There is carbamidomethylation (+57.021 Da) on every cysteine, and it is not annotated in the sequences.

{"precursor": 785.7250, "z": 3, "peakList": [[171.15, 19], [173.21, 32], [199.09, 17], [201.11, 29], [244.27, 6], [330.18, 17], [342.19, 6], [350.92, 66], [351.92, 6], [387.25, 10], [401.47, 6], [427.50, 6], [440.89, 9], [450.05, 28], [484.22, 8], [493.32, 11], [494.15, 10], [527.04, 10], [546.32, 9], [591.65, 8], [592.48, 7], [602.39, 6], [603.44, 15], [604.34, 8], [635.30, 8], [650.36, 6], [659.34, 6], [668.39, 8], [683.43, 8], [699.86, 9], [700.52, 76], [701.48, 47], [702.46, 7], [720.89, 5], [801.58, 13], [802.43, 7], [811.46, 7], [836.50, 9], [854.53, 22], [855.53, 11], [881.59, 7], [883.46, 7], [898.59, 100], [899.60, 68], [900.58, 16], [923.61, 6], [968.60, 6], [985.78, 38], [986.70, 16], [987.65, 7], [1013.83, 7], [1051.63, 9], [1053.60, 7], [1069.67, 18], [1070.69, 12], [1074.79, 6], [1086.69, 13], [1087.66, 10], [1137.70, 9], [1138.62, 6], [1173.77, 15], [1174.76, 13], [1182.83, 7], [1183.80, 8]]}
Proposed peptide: SLEGPPSWSQLSTSPTPGSAAAAR
Probability correct: 99%
Theoretical neutral mass: 2354.1503 Da; Bond coverage: 14 of 23; From protein: Serine/threonine-protein kinase tousled-like 1 (TLK1, Q9UKI8); Position in protein: 9-32; Species: Homo sapiens; Peptide ends: one end was not made by the enzyme
Ion assignments: 546.32 is y6 | 603.44 is y7 | 700.52 is y8 | 350.92 is y8^2 | 801.58 is y9 | 401.47 is y9^2 | 898.59 is y10 | 450.05 is y10^2 | 985.78 is y11 | 493.32 is y11^2 | 1086.69 is y12 | 1173.77 is y13 | 1013.83 is y21^2 | 201.11 is b2 | 330.18 is b3 | 387.25 is b4 | 484.22 is b5 | 668.39 is b7 | 854.53 is b8 | 1182.83 is b11 | 683.43 is y8-17 | 881.59 is y10-17 | 968.60 is y11-17 | 650.36 is b7-18 | 836.50 is b8-18 | 923.61 is b9-18 | 1051.63 is b10-18 | 173.21 is a2 | 802.43 is y9 M+1 | 855.53 is b8 M+1 | 899.60 is y10 M+1 | 986.70 is y11 M+1 | 1087.66 is y12 M+1 | 1174.76 is y13 M+1

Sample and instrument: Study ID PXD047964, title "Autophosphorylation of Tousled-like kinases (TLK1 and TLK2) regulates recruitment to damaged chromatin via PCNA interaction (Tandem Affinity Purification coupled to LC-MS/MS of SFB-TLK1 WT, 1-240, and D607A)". Taxonomy: Homo sapiens. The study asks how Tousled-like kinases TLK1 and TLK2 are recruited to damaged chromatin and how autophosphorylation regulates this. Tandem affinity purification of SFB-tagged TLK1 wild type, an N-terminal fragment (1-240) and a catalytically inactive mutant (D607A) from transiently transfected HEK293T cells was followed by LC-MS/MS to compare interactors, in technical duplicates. Sample conditions: strain: HEK293T; material: cells; treatment: tandem affinity purification with SFB-TLK1 bait; extract: streptavidin and S-protein affinity purified complexes. The digest was prepared with trypsin. The mass spectrometer used for acquisition was Orbitrap Fusion Lumos. Fragments were measured at unit resolution, so match them within 0.5 m/z.